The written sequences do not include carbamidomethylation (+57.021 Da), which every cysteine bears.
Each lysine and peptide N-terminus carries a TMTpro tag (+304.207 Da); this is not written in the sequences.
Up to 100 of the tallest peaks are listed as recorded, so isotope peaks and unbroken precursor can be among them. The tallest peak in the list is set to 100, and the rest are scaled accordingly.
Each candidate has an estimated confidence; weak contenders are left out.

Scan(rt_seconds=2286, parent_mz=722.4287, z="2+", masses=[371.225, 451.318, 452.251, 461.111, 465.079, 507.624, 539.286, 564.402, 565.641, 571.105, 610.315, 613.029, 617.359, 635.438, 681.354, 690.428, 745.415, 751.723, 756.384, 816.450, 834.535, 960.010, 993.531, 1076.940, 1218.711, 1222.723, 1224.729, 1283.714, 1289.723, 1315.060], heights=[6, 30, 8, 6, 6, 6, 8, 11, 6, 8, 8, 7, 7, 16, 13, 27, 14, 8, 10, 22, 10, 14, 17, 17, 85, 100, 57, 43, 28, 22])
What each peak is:
451.318 y1+ +K
564.402 y2+ +L
635.438 y3+ +A
834.535 y5+ +AQ
452.251 b1+ +M[Oxidation]
539.286 b2+ +S
610.315 b3+ +A
681.354 b4+ +A
993.531 b7+ +QAL
617.359 b4-CH4SO+
745.415 b5-CH4SO+
816.450 b6-CH4SO+
690.428 precursor-CH4SO++
What it could be:
* M[Oxidation]SAAQALK: very high
PTMs: oxidation on M1 | Formula: C50[13C]14H112N12[15N]4O18S | Intensity explained: 31% | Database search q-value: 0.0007 | From protein: Plectin (PLEC, Q15149) | Position in protein: 4505-4512 | Species: Homo sapiens | Measured neutral mass: 1442.843 Da

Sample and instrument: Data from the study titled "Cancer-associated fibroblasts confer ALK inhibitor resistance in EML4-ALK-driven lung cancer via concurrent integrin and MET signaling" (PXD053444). This sample is of Homo sapiens origin. Conditions of this sample: run type: fraction series; extract: whole proteome (no phospho-enrichment); tmt channels: vehicle (DMSO) or ALK inhibitor (AL1), monoculture or coculture with fibroblasts, 4 replicates each; fraction: 17. The digesting enzyme was trypsin. The measurements were made on Q Exactive.